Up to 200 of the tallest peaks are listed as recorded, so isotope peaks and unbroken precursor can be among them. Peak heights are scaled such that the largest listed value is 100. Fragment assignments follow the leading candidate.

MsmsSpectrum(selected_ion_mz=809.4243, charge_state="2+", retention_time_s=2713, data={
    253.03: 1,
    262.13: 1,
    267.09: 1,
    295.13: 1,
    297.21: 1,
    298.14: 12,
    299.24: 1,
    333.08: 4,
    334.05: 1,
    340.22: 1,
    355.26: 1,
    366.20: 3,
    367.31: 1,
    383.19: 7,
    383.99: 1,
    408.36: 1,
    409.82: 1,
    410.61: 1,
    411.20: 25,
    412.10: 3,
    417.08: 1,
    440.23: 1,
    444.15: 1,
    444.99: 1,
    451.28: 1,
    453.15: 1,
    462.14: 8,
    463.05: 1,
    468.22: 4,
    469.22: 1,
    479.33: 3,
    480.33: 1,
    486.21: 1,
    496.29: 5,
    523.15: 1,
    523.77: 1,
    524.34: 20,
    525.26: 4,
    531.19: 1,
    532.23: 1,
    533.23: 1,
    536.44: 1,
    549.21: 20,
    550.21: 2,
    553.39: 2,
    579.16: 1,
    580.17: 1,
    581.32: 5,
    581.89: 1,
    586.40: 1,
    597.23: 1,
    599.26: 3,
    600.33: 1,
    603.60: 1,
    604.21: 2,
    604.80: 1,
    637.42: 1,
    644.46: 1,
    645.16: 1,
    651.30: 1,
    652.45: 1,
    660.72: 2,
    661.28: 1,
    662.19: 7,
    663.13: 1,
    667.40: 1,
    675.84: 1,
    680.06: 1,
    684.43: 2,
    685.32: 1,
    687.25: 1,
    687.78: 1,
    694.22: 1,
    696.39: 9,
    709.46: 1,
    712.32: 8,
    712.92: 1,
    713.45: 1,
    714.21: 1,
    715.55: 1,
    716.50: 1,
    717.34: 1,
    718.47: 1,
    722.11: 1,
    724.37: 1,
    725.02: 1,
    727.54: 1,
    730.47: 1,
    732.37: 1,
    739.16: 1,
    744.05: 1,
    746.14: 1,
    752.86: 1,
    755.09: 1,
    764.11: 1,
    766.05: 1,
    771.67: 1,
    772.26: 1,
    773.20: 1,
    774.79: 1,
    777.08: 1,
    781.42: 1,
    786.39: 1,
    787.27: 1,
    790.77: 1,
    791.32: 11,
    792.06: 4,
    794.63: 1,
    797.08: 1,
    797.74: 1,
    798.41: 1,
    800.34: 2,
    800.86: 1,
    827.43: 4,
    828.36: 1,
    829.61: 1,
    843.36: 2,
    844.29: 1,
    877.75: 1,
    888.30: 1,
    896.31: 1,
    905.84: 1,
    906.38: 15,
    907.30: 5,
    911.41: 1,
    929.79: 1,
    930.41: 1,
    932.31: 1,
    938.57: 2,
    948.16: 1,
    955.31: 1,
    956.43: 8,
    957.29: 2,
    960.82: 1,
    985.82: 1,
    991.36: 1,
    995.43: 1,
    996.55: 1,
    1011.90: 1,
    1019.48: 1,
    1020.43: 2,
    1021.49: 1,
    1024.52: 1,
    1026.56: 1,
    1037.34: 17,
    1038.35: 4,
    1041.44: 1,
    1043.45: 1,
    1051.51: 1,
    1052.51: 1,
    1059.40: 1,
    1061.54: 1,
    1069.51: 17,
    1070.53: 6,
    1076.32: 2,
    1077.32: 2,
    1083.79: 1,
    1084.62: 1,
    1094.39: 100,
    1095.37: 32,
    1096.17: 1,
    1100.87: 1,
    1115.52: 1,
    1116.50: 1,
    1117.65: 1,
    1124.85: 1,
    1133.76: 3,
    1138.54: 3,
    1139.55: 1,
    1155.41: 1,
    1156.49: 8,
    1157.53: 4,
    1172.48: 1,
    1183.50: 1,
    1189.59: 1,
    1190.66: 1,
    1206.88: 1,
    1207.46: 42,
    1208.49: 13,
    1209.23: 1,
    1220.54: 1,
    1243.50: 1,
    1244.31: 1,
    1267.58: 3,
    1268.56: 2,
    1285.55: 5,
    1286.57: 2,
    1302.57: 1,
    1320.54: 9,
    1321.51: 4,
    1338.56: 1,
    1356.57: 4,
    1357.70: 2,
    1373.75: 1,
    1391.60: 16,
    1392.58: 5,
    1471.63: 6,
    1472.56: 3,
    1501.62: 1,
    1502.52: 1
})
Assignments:
333.08,y3+
462.14,y4+
549.21,y5+
662.19,y6+
791.32,y7+
906.38,y8+
1037.34,y9+
1094.39,y10+
1207.46,y11+
1320.54,y12+
660.72,y12++
1391.60,y13+
696.39,y13++
298.14,b3+
411.20,b4+
524.34,b5+
581.32,b6+
712.32,b7+
827.43,b8+
956.43,b9+
1069.51,b10+
1156.49,b11+
1285.55,b12+
1356.57,b13+
1471.63,b14+
1020.43,y9-NH3+
1076.32,y10-H2O+
1138.54,b11-H2O+
1267.58,b12-H2O+
383.19,a4+
496.29,a5+
412.10,b4+ isotope
463.05,y4+ isotope
525.26,b5+ isotope
550.21,y5+ isotope
663.13,y6+ isotope
828.36,b8+ isotope
907.30,y8+ isotope
957.29,b9+ isotope
1021.49,y9-NH3+ isotope
1038.35,y9+ isotope
1070.53,b10+ isotope
1077.32,y10-H2O+ isotope
1095.37,y10+ isotope
1139.55,b11-H2O+ isotope
1157.53,b11+ isotope
1208.49,y11+ isotope
1268.56,b12-H2O+ isotope
1286.57,b12+ isotope
1321.51,y12+ isotope
1357.70,b13+ isotope
1392.58,y13+ isotope
1472.56,b14+ isotope
First choice: IIAILGMDELSEADK (99%)
Theoretical neutral mass: 1616.8331 Da
Mass error: +0.6 ppm
Backbone bonds with an ion: 13 of 14
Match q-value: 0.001
Observed mass: 1616.834 Da
Residues whose order the peaks leave open: none

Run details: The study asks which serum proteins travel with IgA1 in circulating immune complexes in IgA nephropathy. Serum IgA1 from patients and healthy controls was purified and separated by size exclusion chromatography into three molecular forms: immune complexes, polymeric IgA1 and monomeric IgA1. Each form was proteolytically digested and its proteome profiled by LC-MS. Sample details: organism: Homo sapiens; material: blood serum; extract: polymeric IgA1 fraction. Proteolysis: trypsin. Measured on LTQ Orbitrap Velos. Low-resolution MS/MS; allow 0.5 m/z on fragment masses.